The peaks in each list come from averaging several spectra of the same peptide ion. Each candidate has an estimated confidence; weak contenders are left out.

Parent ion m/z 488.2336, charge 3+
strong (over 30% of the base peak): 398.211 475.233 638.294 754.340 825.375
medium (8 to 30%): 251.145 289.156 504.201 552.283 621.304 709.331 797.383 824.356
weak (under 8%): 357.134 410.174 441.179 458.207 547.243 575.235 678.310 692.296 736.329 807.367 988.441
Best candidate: LHFPGSDAYWNR 0.99
Calculated monoisotopic mass: 1461.6789 Da | Explained intensity: 92% | Bond coverage: 8 of 11
Interpreted peaks:
475.233 → y3
638.294 → y4
398.211 → b3
825.375 → b8
754.340 → b7
709.331 → y5
552.283 → b5
251.145 → b2
289.156 → y2
621.304 → b6-H2O
824.356 → y6
797.383 → a8
458.207 → y3-NH3
807.367 → b8-H2O
357.134 → internal PGSD
988.441 → b9
736.329 → b7-H2O

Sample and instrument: Species: Zea mays. Ions fragmented via CID.